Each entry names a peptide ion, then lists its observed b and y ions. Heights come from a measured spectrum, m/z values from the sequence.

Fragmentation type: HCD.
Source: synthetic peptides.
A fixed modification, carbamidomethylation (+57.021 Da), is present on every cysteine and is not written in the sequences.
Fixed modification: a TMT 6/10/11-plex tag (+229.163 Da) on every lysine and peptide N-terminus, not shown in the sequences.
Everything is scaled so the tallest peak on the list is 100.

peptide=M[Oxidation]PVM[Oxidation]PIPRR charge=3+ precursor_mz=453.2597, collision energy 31
175.12,41 y1
214.64,18 y3++
319.71,29 y5++
377.21,35 b1
428.27,100 y3
491.29,24 y8++
573.33,24 b3
638.41,47 y5
720.36,18 b4

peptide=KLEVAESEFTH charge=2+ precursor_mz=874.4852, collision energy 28
156.08,100 y1
257.12,49 y2
404.19,21 y3
500.33,3 b5++
533.24,5 y4
564.86,11 b6++
587.43,10 b1
608.37,11 b7++
620.27,15 y5
672.89,61 b8++
700.51,5 b2
746.43,63 b9++
796.95,92 b10++
820.35,7 y7
829.55,12 b3
919.42,4 y8
928.62,10 b4
999.66,8 b5
1048.46,1 y9
1128.70,14 b6
1161.54,2 y10
1215.73,6 b7
1344.78,18 b8
1491.85,16 b9
1592.89,17 b10

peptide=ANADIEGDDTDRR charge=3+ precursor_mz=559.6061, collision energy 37
166.11,100 y2++
175.12,54 y1
223.63,18 y3++
274.15,71 y4++
331.22,23 y2
331.66,35 y5++
389.18,7 y6++
415.25,17 b2
417.69,29 y7++
486.29,11 b3
538.75,14 y9++
601.31,93 b4
714.40,9 b5
843.44,8 b6
1015.49,5 b8

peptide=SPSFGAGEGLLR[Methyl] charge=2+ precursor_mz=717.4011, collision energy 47
189.13,100 y1
302.22,6 y2
317.20,56 b1
415.30,2 y3
472.32,25 y4
501.29,15 b3
601.37,2 y5
648.36,7 b4
658.39,4 y6
705.38,18 b5
729.43,2 y7
776.41,8 b6
786.45,7 y8
833.44,9 b7
933.52,4 y9
962.48,6 b8
1019.50,9 b9
1020.55,5 y10
1117.60,7 y11

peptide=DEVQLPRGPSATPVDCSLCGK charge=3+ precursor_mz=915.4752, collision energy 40
297.17,2 y3++
345.20,49 b1
376.28,34 y1
433.30,43 y2
474.24,60 b2
534.31,10 b7++
562.82,3 b8++
573.31,46 b3
593.33,54 y3
690.38,5 b11++
701.37,100 b4
706.41,18 y4
740.90,12 b12++
793.44,19 y5
814.45,72 b5
838.96,6 b14++
896.48,33 b15++
953.47,40 y6
965.99,7 y16++
976.49,5 b16++
1020.01,4 b17++
1067.60,4 b7
1068.50,19 y7
1136.09,4 y19++
1167.57,5 y8
1200.61,5 y20++
1264.62,24 y9
1365.67,4 y10
1480.80,4 b12
1677.81,3 y14
1791.94,4 b15

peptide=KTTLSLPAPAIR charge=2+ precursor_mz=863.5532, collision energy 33
175.12,100 y1
288.20,10 y2
456.29,20 y4
551.87,27 b6++
587.43,44 b1
624.38,42 y6
635.91,53 b8++
719.96,21 b10++
737.47,13 y7
824.50,18 y8
902.61,16 b4
989.64,31 b5
1102.72,44 b6
1139.68,33 y11
1270.81,31 b8
1551.99,13 b11